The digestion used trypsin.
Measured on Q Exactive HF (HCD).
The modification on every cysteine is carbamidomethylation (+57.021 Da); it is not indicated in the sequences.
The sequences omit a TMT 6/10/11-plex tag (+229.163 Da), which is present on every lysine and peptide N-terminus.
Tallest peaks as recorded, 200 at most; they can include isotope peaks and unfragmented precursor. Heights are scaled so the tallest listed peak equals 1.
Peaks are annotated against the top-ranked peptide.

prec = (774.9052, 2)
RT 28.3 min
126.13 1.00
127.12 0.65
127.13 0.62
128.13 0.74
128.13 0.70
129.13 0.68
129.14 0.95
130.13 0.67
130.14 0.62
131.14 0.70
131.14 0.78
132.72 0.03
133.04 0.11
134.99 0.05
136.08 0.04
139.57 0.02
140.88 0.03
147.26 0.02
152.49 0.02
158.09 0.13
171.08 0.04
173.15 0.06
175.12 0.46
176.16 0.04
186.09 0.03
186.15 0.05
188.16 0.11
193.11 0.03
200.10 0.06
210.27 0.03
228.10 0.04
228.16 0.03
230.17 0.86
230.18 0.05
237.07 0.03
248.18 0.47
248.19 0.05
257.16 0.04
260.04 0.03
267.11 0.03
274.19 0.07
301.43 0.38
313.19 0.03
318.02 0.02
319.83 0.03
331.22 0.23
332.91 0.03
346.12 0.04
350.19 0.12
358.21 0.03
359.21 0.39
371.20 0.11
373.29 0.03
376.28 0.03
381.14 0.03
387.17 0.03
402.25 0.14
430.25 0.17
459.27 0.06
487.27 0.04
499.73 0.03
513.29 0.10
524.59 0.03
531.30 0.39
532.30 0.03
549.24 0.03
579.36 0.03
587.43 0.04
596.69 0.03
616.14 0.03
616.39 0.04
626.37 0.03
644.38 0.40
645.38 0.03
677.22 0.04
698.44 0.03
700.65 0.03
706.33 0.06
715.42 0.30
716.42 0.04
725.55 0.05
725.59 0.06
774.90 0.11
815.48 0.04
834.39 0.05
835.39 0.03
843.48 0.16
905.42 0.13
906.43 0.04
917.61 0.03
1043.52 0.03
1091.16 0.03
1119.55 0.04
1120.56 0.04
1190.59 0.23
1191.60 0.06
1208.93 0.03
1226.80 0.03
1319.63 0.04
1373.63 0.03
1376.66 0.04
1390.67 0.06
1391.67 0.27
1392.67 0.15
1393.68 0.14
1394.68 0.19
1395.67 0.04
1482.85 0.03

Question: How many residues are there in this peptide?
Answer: 12 amino acid residues.

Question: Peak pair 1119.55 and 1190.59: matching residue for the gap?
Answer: With a residue mass of 71.04, alanine (A) matches the gap of 71.04.

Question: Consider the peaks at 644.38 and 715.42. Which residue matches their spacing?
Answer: The distance between the peaks is 71.04, which fits the residue mass of alanine (A), 71.04.

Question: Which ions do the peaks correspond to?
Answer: 175.12 y1; 274.19 y2; 459.27 y4; 706.33 y6; 834.39 y7; 905.42 y8; 1119.55 y10; 1190.59 y11; 359.21 b1; 430.25 b2; 531.30 b3; 644.38 b4; 715.42 b5; 843.48 b6; 158.09 y1-NH3; 257.16 y2-NH3; 371.20 y3-NH3; 513.29 b3-H2O; 626.37 b4-H2O; 331.22 a1; 402.25 a2; 616.39 a4; 815.48 a6; 774.90 prec^2; 186.09 internal-AN; 200.10 internal-AQ; 313.19 internal-LAQ; 346.12 internal-CAN; 133.04 C(cam) immonium; 230.17 tag ion; 126.13 reporter; 127.12 reporter; 127.13 reporter; 128.13 reporter; 128.13 reporter; 129.13 reporter; 129.14 reporter; 130.13 reporter; 130.14 reporter; 131.14 reporter; 131.14 reporter; 532.30 b3 isotope; 645.38 b4 isotope; 716.42 b5 isotope; 835.39 y7 isotope; 906.43 y8 isotope; 1120.56 y10 isotope; 1191.60 y11 isotope

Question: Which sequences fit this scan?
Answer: EATLAQSCANVR
Certainty: high, 99%

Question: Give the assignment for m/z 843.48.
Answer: The peak at m/z 843.48 is b6: the first 6 residues (EATLAQ), charge 1+.

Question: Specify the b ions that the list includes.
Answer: b1, b2, b3, b4, b5 and b6.

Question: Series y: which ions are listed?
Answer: y1, y2, y4, y6, y7, y8, y10 and y11.